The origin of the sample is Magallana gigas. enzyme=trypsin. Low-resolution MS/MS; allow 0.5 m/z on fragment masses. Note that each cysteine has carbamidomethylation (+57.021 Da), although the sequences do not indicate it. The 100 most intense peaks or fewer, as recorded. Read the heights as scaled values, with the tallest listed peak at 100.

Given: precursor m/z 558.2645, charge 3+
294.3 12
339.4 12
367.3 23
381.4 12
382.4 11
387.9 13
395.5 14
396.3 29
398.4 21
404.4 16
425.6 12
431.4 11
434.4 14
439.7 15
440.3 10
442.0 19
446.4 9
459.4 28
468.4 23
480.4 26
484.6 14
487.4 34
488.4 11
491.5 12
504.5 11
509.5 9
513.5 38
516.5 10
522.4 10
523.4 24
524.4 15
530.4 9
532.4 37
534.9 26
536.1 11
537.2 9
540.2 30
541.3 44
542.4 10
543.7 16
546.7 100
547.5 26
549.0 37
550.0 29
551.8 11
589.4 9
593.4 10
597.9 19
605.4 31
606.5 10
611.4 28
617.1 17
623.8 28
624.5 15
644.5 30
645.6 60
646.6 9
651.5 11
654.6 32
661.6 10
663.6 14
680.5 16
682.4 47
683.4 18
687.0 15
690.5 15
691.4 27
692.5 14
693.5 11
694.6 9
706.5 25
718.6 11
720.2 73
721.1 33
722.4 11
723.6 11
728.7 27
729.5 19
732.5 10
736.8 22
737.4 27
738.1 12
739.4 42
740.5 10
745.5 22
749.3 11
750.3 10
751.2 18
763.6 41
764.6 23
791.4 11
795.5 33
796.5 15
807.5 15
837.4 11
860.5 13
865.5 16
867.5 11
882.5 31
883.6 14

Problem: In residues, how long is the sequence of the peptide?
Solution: It has 13 residues.

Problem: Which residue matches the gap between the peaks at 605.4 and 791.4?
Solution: The spacing comes out at 186.0. That corresponds to tryptophan (W), residue mass 186.1.

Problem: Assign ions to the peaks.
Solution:
294.3,y2
396.3,b6++
398.4,y6++
442.0,y7++
487.4,b8-H2O++
534.9,y8++
605.4,b5
606.5,b5 isotope
682.4,y5
683.4,y5 isotope
690.5,b11++
791.4,b6
795.5,y6
796.5,y6 isotope
882.5,y7
883.6,y7 isotope

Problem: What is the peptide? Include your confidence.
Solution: TNFNQWSIECVFK (good)

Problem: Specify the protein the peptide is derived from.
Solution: Protein ERGIC-53 (CGI_10020769, K1Q3U3), residues 77 to 89 (not unique: other genes encoding it, 1).

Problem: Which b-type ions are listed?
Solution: b5, b6 and b11.

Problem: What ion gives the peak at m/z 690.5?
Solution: The signal at m/z 690.5 is annotated b11++: the first 11 residues (TNFNQWSIECV), charge 2+.

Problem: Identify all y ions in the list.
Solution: y2, y5, y6, y7 and y8.